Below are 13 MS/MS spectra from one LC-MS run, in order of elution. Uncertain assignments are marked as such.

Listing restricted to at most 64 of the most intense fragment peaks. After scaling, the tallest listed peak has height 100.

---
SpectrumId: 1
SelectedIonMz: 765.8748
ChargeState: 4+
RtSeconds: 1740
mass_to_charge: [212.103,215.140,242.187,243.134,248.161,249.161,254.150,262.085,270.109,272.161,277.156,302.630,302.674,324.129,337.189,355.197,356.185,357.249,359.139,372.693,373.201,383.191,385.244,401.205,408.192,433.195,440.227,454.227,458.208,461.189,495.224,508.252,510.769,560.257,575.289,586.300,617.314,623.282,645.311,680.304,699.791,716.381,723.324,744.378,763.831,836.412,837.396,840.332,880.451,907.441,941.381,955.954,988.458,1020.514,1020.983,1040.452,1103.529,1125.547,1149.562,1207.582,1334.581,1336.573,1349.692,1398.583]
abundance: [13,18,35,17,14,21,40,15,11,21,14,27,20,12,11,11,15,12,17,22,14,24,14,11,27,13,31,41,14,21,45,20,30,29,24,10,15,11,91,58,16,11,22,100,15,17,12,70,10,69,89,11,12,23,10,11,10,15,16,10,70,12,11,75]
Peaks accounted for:
248.161 y2
408.192 y3
495.224 y4
623.282 y5
680.304 y6
840.332 y7
941.381 y8
1040.452 y9
1398.583 y12
699.791 y12 2+
955.954 y17 2+
508.252 b5
645.311 b6
744.378 b7
372.693 b7 2+
907.441 b8
454.227 b8 2+
510.769 b9 2+
1149.562 b10
575.289 b10 2+
1334.581 y12-CH4SO
617.314 a6
716.381 a7
212.103 internal PN
215.140 internal TL
242.187 internal LK
243.134 internal LE
249.161 internal YL-CO
254.150 internal GTL-H2O
262.085 internal NM(ox)
272.161 internal GTL
277.156 internal YL
324.129 internal ADH
359.139 internal PNM(ox)
385.244 internal GTLL
401.205 internal LEGT
458.208 internal PNM(ox)V
461.189 internal ADHH
Sequence: ALADHHVYLEGTLLKPNM(ox)VTC(cam)GQSC(cam)TK picked at isotope +1
Match probability: 99%
Other candidates: nothing close
Modifications: oxidation on M18, carbamidomethylation on C21 and carbamidomethylation on C25; Monoisotopic mass: 3058.4674 Da; Intensity explained: 75%

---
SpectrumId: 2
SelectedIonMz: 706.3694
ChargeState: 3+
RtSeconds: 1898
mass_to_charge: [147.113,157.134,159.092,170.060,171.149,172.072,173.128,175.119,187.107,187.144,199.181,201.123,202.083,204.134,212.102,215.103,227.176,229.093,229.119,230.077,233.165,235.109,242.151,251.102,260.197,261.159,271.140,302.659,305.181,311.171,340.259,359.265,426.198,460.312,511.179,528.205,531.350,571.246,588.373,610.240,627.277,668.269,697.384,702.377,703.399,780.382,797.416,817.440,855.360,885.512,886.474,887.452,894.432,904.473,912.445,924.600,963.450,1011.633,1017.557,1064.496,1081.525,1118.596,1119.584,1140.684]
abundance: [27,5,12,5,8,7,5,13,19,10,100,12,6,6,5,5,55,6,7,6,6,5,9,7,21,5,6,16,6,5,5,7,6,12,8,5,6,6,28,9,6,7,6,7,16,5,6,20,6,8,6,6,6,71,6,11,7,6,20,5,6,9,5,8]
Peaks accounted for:
147.113 y1
260.197 y2
359.265 y3
460.312 y4
531.350 y5
588.373 y6
703.399 y7
817.440 y8
904.473 y9
1017.557 y10
1118.596 y11
227.176 b2
340.259 b3
797.416 b7
887.452 y9-NH3
780.382 b7-NH3
894.432 b8-NH3
1081.525 b10-H2O
199.181 a2
173.128 internal IS-CO
201.123 internal IS
202.083 internal NS
229.093 internal NN
229.119 internal LD
230.077 internal DN
Sequence: LILDNNNNSTISNDGATVLK picked at isotope +1
Match probability: 99%
Other candidates: nothing close
Modifications: none; Monoisotopic mass: 2115.0808 Da; Intensity explained: 62%; Protein match: T-complex protein 1 subunit eta (EmuJ_000576700, A0A068Y841)

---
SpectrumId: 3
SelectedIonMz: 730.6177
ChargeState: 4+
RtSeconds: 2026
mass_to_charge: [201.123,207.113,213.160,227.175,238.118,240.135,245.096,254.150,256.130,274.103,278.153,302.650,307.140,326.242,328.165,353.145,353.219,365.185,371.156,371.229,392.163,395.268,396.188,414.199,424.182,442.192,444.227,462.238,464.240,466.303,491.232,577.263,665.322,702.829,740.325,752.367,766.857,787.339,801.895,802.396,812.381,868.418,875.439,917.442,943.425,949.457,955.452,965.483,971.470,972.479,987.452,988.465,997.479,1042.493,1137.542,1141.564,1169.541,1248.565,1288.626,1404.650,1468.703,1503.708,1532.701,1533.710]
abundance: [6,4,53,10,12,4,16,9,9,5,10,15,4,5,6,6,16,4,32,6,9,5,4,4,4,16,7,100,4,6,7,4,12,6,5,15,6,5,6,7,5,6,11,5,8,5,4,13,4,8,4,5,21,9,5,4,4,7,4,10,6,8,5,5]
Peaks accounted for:
278.153 y2
365.185 y3
462.238 y4
577.263 y5
740.325 y6
868.418 y7
997.479 y8
1248.565 y10
1404.650 y12
702.829 y12 2+
1503.708 y13
752.367 y13 2+
801.895 y14 2+
875.439 y15 2+
665.322 y17 3+
1169.541 y21 2+
812.381 y22 3+
213.160 b2
326.242 b3
444.227 y4-H2O
988.465 y17-H2O 2+
1137.542 y21-CH4SO 2+
395.268 b4-H2O
466.303 b5-H2O
201.123 internal IS
227.175 internal II
238.118 internal SAP-H2O
245.096 internal PM(ox)
256.130 internal SAP
274.103 internal SAD
371.156 internal PSAD
392.163 internal PM(ox)F
442.192 internal PSADA
491.232 internal PM(ox)FV
802.396 y14 2+ isotope
Sequence: VIISAPSADAPM(ox)FVVGVNHEKYDPSMK picked at isotope +1
Match probability: 99%
Other candidates: nothing close
Modifications: oxidation on M12; Monoisotopic mass: 2917.4354 Da; Intensity explained: 71%; Protein match: Glyceraldehyde-3-phosphate dehydrogenase (EmuJ_000254600, A0A087W2E9)

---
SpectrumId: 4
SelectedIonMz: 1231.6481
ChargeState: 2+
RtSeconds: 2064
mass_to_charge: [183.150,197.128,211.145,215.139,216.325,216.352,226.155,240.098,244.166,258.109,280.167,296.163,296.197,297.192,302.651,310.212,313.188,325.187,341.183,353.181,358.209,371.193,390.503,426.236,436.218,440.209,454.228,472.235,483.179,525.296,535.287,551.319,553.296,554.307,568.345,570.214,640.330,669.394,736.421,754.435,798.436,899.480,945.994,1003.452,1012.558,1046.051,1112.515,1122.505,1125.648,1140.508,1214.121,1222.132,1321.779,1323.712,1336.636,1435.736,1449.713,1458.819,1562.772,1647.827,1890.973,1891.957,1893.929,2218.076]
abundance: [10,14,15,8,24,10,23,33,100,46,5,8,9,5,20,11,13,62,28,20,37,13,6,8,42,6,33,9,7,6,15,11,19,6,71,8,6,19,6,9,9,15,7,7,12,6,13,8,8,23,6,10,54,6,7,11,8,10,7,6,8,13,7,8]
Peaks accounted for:
244.166 y2
358.209 y3
568.345 y5
669.394 y6
798.436 y7
899.480 y8
1012.558 y9
1125.648 y10
1321.779 y12
1458.819 y13
1890.973 y17
945.994 y17 2+
1046.051 y19 2+
258.109 b2
371.193 b3
472.235 b4
1003.452 b9
1140.508 b10
1336.636 b12
1449.713 b13
1893.929 b17
226.155 y2-H2O
341.183 y3-NH3
551.319 y5-NH3
240.098 b2-H2O
353.181 b3-H2O
454.228 b4-H2O
553.296 b5-H2O
640.330 b6-H2O
1122.505 b10-H2O
1112.515 a10
1222.132 parent-H2O 2+
183.150 internal PL-CO
197.128 internal PV
211.145 internal PL
215.139 internal LT
310.212 internal PVL
325.187 internal PLN
426.236 internal TPLN
Sequence: EQLTVSSEEHPVLLTETPLNPK picked at isotope +1
Match probability: 99%
Other candidates: nothing close
Modifications: none; Monoisotopic mass: 2460.2748 Da; Intensity explained: 76%; Protein match: Beta centractin (EmuJ_000994000, A0A068YIV9)

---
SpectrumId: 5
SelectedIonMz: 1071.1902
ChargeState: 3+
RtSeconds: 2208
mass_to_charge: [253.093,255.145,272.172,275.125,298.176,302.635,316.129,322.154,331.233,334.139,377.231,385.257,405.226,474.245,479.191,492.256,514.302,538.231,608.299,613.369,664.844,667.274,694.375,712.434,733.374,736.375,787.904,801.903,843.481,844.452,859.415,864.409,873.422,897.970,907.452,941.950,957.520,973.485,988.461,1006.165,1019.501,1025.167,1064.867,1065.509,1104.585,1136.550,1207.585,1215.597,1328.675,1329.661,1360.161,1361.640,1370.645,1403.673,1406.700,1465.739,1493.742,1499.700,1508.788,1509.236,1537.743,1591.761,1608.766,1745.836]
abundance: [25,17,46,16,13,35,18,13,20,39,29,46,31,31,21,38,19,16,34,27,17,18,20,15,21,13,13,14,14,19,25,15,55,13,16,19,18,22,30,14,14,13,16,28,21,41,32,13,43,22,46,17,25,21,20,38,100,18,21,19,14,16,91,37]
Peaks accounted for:
272.172 y2
385.257 y3
514.302 y4
613.369 y5
712.434 y6
843.481 y7
957.520 y8
1104.585 y9
1406.700 y12
1493.742 y13
1608.766 y14
1745.836 y15
941.950 y16 2+
1360.161 y23 2+
1403.673 y24 2+
1006.165 y26 3+
1025.167 y27 3+
405.226 b4
492.256 b5
736.375 b7
988.461 b9
1215.597 b11
608.299 b11 2+
1328.675 b12
664.844 b12 2+
1465.739 b13
733.374 b13 2+
801.903 b14 2+
859.415 b15 2+
255.145 y2-NH3
298.176 y5-H2O 2+
1591.761 y14-NH3
864.409 y15-H2O 2+
474.245 b5-H2O
377.231 a4
1064.867 parent-H2O 3+
253.093 internal HD
275.125 internal HH
Sequence: HGPISPFHDINLHHDSSNTFNMVVEIPR picked at isotope +1
Match probability: 99%
Other candidates: nothing close
Modifications: none; Monoisotopic mass: 3209.5465 Da; Intensity explained: 64%; Protein match: Inorganic pyrophosphatase (EmuJ_000487400, A0A068Y611)

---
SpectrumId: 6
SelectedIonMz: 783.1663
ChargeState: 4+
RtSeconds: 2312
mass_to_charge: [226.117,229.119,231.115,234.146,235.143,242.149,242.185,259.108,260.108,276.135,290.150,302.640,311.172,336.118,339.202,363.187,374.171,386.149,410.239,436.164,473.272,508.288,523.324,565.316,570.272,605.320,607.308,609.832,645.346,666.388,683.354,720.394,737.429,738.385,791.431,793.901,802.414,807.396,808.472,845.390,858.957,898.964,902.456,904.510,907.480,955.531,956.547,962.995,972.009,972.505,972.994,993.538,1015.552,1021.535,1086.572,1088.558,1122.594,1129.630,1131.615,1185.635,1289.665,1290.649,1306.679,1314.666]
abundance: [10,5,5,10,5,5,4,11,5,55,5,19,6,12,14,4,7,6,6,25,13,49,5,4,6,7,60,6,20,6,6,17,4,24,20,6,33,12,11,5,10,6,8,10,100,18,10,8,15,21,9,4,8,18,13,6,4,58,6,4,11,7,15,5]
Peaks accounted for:
508.288 y4
807.396 y7
609.832 y11 2+
645.346 y12 2+
738.385 y14 2+
802.414 y15 2+
858.957 y16 2+
907.480 y17 2+
605.320 y17 3+
972.009 y18 2+
1021.535 y19 2+
242.185 b2
666.388 b6
737.429 b7
808.472 b8
955.531 b9
1086.572 b10
1185.635 b11
1314.666 b12
793.901 y15-NH3 2+
898.964 y17-NH3 2+
962.995 y18-H2O 2+
339.202 b3-NH3
720.394 b7-NH3
791.431 b8-NH3
229.119 internal VE
231.115 internal MV
242.149 internal IQ
290.150 internal AAF
311.172 internal PNV
336.118 internal DGY
972.505 y18 2+ isotope
Sequence: LKNPNVAAFMVEPIQGEAGVRVPSDGYLR picked at isotope +2
Match probability: 99%
Other candidates: nothing close
Modifications: none; Monoisotopic mass: 3126.6284 Da; Intensity explained: 54%; Protein match: Ornithine aminotransferase (EmuJ_001032200, U6I0U1)

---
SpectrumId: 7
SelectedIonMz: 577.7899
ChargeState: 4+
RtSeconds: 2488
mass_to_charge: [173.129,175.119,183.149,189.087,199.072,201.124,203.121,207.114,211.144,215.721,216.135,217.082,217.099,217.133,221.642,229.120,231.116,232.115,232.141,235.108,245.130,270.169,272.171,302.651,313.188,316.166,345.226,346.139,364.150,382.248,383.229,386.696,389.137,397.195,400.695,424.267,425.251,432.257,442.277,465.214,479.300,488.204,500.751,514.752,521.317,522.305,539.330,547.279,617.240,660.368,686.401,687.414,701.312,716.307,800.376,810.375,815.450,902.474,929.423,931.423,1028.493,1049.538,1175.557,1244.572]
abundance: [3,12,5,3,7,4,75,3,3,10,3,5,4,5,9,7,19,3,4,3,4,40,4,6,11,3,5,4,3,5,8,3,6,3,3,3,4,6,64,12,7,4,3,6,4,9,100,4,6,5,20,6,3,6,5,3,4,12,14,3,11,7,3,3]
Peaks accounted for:
175.119 y1
232.141 y2
345.226 y3
442.277 y4
221.642 y4 2+
539.330 y5
270.169 y5 2+
686.401 y6
815.450 y7
902.474 y8
1049.538 y9
231.116 b2
931.423 b8
424.267 y4-H2O
425.251 y4-NH3
522.305 y5-NH3
397.195 b4-H2O
203.121 a2
183.149 internal PL-CO
189.087 internal SE-CO
199.072 internal SE-H2O
201.124 internal VE-CO
207.114 internal FS-CO
211.144 internal PL
216.135 internal SK
217.082 internal SE
217.099 internal FS-H2O
217.133 internal FP-CO
229.120 internal VE
235.108 internal FS
245.130 internal FP
313.188 internal PSK
346.139 internal FSE-H2O
364.150 internal FSE
488.204 internal PMC(cam)V
617.240 internal PMC(cam)VE
701.312 internal PSKPMC(cam)
716.307 internal PMC(cam)VEV
Sequence: MVPSKPMC(cam)VEVFSEFPPLGR picked at isotope +1
Match probability: 98%
Other candidates: nothing close
Modifications: carbamidomethylation on C8; Monoisotopic mass: 2306.1262 Da; Intensity explained: 77%

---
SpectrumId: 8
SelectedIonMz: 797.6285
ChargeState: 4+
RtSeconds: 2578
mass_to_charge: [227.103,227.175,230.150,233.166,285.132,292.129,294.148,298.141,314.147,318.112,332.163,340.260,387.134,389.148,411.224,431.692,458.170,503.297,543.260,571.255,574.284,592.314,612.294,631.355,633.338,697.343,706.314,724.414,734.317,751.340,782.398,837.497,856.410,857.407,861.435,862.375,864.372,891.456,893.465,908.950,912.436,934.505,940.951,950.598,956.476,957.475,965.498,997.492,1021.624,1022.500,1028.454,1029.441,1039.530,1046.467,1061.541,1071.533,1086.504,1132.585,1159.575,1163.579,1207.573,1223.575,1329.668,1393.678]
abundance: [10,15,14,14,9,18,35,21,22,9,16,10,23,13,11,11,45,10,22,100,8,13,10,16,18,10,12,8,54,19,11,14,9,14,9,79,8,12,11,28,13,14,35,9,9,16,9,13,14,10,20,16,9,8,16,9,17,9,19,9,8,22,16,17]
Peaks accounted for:
294.148 y2
957.475 y8
1086.504 y9
1223.575 y10
612.294 y10 2+
1393.678 y12
697.343 y12 2+
782.398 y14 2+
912.436 y16 2+
940.951 y17 2+
997.492 y18 2+
387.134 b3
458.170 b4
571.255 b5
734.317 b6
862.375 b7
1046.467 b9
230.150 y2-CH4SO
1159.575 y10-CH4SO
908.950 y17-CH4SO 2+
965.498 y18-CH4SO 2+
1028.454 b9-H2O
1029.441 b9-NH3
1207.573 b22-H2O 2+
543.260 a5
227.103 internal PE
292.129 internal YQ
298.141 internal PEA
318.112 internal GME
332.163 internal PSF
389.148 internal GMEA
411.224 internal PEAL
574.284 internal PEALY
Sequence: C(cam)PEALYQPSFLGMEAVGIHETTFNSIM(ox)K picked at isotope +1
Match probability: 99%
Other candidates: nothing close
Modifications: carbamidomethylation on C1 and oxidation on M27; Monoisotopic mass: 3185.4872 Da; Intensity explained: 66%; Protein match: Actin cytoplasmic type 5 (EmuJ_000036300, A0A087VX00)

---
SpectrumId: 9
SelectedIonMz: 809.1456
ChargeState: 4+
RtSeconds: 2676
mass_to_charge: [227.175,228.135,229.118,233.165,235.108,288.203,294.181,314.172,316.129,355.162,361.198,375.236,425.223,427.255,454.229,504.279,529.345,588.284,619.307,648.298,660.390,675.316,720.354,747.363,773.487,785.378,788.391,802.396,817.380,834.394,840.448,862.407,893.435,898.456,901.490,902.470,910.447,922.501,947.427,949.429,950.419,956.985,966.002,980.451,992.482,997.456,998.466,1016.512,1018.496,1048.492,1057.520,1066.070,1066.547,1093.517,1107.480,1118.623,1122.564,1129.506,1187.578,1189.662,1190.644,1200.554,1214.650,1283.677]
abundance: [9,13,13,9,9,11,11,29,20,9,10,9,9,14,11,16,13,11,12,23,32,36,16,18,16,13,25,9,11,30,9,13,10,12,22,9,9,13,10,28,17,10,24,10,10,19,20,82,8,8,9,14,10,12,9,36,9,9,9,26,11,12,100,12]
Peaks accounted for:
288.203 y2
529.345 y4
660.390 y5
1189.662 y10
956.985 y16 2+
992.482 y17 2+
1093.517 y19 2+
1200.554 y21 2+
648.298 b6
747.363 b7
834.394 b8
949.429 b9
1048.492 b10
817.380 b8-NH3
Sequence: KAFDDAVSDVDSAN(deam)DDSYKDSTLIMQLLR
Match probability: 80%
Other candidates: KAFDDAVSDVDSANDDSYKDSTLIMQLLR picked at isotope +1 - 10%
Deamidation and a 13C precursor both add about 1 Da.
Protein match: 14-3-3 protein zeta:delta (EmuJ_001060100, A0A068YL65)

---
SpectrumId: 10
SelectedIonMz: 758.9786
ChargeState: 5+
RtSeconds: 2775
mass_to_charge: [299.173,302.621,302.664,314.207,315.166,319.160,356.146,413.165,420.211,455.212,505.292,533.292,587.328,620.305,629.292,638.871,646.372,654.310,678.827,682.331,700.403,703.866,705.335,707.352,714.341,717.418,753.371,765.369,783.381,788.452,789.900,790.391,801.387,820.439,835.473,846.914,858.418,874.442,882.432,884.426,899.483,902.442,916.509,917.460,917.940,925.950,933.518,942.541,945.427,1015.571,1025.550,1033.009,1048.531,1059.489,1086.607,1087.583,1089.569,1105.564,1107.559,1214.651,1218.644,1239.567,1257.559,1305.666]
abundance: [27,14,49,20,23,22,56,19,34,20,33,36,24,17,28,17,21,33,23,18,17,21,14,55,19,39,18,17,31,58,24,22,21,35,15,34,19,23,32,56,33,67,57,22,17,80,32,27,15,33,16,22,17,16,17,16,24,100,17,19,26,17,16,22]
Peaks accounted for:
505.292 y4
707.352 y6
820.439 y7
933.518 y8
1048.531 y9
1105.564 y10
1218.644 y11
1305.666 y12
703.866 y13 2+
789.900 y15 2+
846.914 y16 2+
882.432 y17 2+
925.950 y18 2+
1033.009 y20 2+
801.387 b7
902.442 b8
1257.559 b11
629.292 b11 2+
678.827 b12 2+
714.341 b13 2+
916.509 y8-NH3
682.331 b6-H2O
783.381 b7-H2O
884.426 b8-H2O
1239.567 b11-H2O
705.335 b13-H2O 2+
874.442 a8
299.173 internal VAQ
314.207 internal LIS
356.146 internal PEE
455.212 internal PEEV
654.310 internal PEEVAQ
Sequence: EMSRPVTTPEEVAQVATISANGDTSIGDLISDAMKR picked at isotope +1
Match probability: 95%
Other candidates: nothing close
Modifications: none; Monoisotopic mass: 3788.8561 Da; Intensity explained: 59%; Protein match: Heat shock protein 60 (EmuJ_001190900, A0A068XUP7)

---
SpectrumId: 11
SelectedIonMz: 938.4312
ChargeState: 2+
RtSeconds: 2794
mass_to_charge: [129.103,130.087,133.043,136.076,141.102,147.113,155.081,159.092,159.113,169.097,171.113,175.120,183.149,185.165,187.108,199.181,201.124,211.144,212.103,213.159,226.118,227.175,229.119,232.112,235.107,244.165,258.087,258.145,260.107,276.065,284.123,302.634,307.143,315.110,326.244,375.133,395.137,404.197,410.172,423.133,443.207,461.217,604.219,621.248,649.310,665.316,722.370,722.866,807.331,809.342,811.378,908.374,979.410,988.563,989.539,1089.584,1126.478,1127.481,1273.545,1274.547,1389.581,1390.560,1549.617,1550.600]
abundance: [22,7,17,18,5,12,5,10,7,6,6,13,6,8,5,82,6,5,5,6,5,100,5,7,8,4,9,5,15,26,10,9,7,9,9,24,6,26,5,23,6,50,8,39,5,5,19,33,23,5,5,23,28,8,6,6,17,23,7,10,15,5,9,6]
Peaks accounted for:
147.113 y1
307.143 y2
404.197 y3
461.217 y4
621.248 y5
807.331 y6
908.374 y7
979.410 y8
1126.478 y9
1273.545 y10
227.175 b2
326.244 b3
129.103 y1-H2O
130.087 y1-NH3
443.207 y4-H2O
604.219 y5-NH3
199.181 a2
155.081 internal GP
185.165 internal LV-CO
213.159 internal LV
232.112 internal VC(cam)-CO
260.107 internal VC(cam)
276.065 internal C(cam)D
315.110 internal C(cam)GP
375.133 internal VC(cam)D
410.172 internal DFF
423.133 internal C(cam)DF
133.043 immonium C(cam)
159.092 immonium W
1127.481 y9 isotope
1274.547 y10 isotope
Sequence: LLVC(cam)DFFATWC(cam)GPC(cam)K picked at isotope +2
Match probability: 99%
Other candidates: nothing close
Modifications: carbamidomethylation on C4, carbamidomethylation on C11 and carbamidomethylation on C14; Monoisotopic mass: 1872.8361 Da; Intensity explained: 71%; Protein match: Structural maintenance of chromosomes protein (A0A068Y8F2)

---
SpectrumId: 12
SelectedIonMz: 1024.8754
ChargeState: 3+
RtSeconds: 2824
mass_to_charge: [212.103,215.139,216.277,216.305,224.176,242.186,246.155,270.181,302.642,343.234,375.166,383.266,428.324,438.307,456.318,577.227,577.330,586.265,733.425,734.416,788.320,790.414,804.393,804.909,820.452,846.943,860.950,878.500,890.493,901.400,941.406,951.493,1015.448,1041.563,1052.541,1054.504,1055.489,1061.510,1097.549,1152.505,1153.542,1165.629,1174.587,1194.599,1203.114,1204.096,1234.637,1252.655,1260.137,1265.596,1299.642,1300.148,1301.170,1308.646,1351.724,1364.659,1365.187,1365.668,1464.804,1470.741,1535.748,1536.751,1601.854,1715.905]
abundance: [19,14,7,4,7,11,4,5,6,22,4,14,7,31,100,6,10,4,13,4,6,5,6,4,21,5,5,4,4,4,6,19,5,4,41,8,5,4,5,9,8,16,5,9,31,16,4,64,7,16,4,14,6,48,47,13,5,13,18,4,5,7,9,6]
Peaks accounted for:
577.330 y5
733.425 y7
820.452 y8
951.493 y9
1052.541 y10
1165.629 y11
1252.655 y12
1351.724 y13
1464.804 y14
1601.854 y15
1715.905 y16
1097.549 y20 2+
1203.114 y22 2+
1260.137 y23 2+
1308.646 y24 2+
1365.187 y25 2+
215.139 b2
343.234 b3
456.318 b4
878.500 b8
1041.563 b9
1470.741 b13
860.950 b15 2+
1234.637 y12-H2O
1194.599 y22-NH3 2+
1299.642 y24-H2O 2+
1300.148 y24-NH3 2+
438.307 b4-H2O
428.324 a4
212.103 internal PN
242.186 internal LK
375.166 internal PNY
577.227 internal PNYSD
586.265 internal PNPNY
Sequence: TLKLPNPNYSDLNHLVSLTMSGVTTSLR picked at isotope +1
Match probability: 99%
Other candidates: nothing close
Modifications: none; Monoisotopic mass: 3070.6121 Da; Intensity explained: 75%; Protein match: Tubulin beta-3 chain (TUB-3, Q9NFZ5)

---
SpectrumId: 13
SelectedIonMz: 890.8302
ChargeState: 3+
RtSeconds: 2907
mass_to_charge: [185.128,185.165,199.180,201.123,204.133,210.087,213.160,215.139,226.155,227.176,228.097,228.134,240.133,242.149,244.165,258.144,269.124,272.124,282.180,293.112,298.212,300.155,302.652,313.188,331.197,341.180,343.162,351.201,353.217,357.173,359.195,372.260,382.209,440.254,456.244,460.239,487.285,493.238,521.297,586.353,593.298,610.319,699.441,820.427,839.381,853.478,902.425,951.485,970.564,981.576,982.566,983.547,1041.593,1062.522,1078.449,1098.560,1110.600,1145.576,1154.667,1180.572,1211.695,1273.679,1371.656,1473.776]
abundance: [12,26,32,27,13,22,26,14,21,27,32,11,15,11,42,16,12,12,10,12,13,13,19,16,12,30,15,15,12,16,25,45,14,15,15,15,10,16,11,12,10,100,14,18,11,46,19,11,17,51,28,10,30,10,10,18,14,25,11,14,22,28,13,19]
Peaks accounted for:
244.165 y2
359.195 y3
853.478 y8
1145.576 y10
487.285 b5
586.353 b6
699.441 b7
970.564 b10
1041.593 b11
521.297 b11 2+
1154.667 b12
1211.695 b13
226.155 y2-H2O
341.180 y3-H2O
357.173 b4-NH3
240.133 internal GLS-H2O
242.149 internal ALG
258.144 internal GLS
269.124 internal PGN
272.124 internal GVD
300.155 internal DAL
343.162 internal GVDA
382.209 internal PGNL
456.244 internal NLLD
610.319 internal PGNLLD
Sequence: KGTSLVLGVDALGLSIYEPGNLLDPK picked at isotope +1
Match probability: 90%
Other candidates: nothing close
Modifications: none; Monoisotopic mass: 2668.4687 Da; Intensity explained: 43%; Protein match: Antigen II/3 (elp, Q05768)

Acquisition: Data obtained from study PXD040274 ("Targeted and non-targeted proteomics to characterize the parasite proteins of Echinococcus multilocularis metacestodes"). The sample material stems from Echinococcus multilocularis. Sample conditions: material: metacestode vesicle tissue; method: nanoLC C18, Q Exactive, data-dependent label-free. Digestion enzyme: trypsin. Fragmentation: HCD.